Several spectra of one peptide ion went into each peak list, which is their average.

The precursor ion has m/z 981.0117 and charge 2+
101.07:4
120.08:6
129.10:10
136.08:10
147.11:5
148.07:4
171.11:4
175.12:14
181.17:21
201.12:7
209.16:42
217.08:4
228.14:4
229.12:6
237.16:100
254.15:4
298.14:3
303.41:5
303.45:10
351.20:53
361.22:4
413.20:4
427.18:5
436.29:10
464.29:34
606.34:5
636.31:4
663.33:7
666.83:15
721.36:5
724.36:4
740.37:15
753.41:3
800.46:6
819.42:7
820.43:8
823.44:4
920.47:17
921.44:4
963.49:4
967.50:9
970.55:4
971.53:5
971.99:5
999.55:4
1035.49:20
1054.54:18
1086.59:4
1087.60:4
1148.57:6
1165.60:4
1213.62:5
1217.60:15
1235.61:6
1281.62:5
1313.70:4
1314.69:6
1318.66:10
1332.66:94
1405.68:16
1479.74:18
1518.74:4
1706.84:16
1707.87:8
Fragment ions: {"175.12": "y1", "361.22": "y3", "663.33": "y6", "819.42": "y8", "920.47": "y9", "1035.49": "y10", "1148.57": "y11", "1235.61": "y12", "1332.66": "y13", "666.83": "y13++", "1479.74": "y14", "740.37": "y14++", "1706.84": "y16", "1217.60": "y12-H2O", "237.16": "b2-H2O", "351.20": "b3-H2O", "464.29": "b4-H2O", "201.12": "internal SI", "217.08": "internal DT", "228.14": "internal LN", "229.12": "internal ID", "413.20": "internal PSID", "120.08": "imm F", "820.43": "y8 M+1", "1707.87": "y16 M+1"}
Peptide call: [Acetyl]-VLNIFPSIDTGVC[Carbamidomethyl]AASVR (confidence 0.99)
Modified residues: acetylation on the N-terminus and carbamidomethylation on C13; Calculated monoisotopic mass: 1960.0088 Da; Share of listed intensity explained: 63%; Order not shown by the fragments: V1-L2, N3-I4, G11-V12, C13-A15, S16-V17

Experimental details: Biological source: Escherichia coli. Method used for fragmentation: HCD.